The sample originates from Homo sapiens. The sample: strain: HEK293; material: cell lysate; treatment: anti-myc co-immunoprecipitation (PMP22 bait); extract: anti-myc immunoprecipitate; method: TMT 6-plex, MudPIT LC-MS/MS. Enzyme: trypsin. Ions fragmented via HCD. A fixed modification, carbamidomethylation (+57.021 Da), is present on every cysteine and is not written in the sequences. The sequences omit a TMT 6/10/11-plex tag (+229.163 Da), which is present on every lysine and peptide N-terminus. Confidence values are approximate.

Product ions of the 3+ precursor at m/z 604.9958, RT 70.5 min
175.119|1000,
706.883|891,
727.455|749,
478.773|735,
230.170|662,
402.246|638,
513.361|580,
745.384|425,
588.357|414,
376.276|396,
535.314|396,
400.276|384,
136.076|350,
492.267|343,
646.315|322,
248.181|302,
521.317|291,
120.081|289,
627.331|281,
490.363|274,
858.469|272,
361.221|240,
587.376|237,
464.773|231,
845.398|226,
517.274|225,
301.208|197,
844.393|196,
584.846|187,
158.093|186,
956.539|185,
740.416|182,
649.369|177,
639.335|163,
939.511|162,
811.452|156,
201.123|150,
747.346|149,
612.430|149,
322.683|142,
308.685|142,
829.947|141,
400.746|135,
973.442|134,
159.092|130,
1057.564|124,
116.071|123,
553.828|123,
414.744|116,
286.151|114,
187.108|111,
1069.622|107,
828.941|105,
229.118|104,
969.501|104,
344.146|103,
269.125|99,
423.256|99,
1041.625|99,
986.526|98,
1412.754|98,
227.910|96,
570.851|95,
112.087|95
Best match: AVLVDLEPGT[Dehydrated]MDSVR
How sure: weak
Other candidates: AVLVDLEPGTMD[Dehydrated]SVR [very weak]
The peaks do not settle the modification site.
Precursor neutral mass: 1811.966 Da
Explained peaks, assuming the first:
m/z 112.087: Imm-R-NH3
m/z 158.093: y1-NH3
m/z 175.119: y1
m/z 230.170: intact tag
m/z 301.208: b1
m/z 361.221: y3
m/z 400.276: b2
m/z 513.361: b3
m/z 612.430: b4
m/z 727.455: b5
m/z 747.346: y7
m/z 844.393: y8
m/z 973.442: y9